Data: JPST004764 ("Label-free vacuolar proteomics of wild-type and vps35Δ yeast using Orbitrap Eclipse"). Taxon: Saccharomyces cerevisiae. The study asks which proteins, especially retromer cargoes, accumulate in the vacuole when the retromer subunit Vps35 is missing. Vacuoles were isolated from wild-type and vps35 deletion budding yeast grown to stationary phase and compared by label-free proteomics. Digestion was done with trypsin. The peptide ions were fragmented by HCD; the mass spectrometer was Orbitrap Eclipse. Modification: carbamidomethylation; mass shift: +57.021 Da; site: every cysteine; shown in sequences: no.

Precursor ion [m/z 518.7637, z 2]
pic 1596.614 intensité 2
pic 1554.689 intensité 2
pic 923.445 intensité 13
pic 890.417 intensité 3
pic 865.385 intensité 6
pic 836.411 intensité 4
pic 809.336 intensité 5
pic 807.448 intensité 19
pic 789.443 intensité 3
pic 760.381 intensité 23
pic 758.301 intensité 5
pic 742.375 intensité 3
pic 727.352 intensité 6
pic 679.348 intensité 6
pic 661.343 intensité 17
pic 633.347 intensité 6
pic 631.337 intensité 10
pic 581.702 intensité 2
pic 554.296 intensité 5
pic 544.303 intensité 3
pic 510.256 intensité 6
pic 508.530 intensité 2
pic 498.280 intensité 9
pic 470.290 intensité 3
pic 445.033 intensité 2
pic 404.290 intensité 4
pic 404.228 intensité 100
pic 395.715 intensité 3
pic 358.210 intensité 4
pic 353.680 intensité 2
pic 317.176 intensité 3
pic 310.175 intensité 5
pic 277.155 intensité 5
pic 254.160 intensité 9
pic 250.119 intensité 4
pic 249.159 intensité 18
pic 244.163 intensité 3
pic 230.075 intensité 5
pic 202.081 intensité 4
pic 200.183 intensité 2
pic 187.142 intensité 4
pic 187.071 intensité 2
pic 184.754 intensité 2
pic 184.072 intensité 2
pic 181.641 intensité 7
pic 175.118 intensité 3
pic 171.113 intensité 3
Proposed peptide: NDPRPFYK
Conf.: good, 90%
Modifications: none | Elemental formula: C48H69N13O13 | Precursor error: -0.9 ppm | Intensity explained: 51% | Backbone bonds with an ion: 4 of 7 | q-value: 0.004 | Source protein: Probable glucose transporter HXT5 (HXT5, P38695) | Measured neutral mass: 1035.513 Da
Fragment ions: 202.081 = a_2, 230.075 = b_2, 254.160 = int. PR, 310.175 = y_2, 395.715 = y_6-NH3++, 404.228 = y_6++, 498.280 = int. PRPF, 554.296 = y_4, 661.343 = int. PRPFY, 727.352 = b_6, 807.448 = y_6, 890.417 = b_7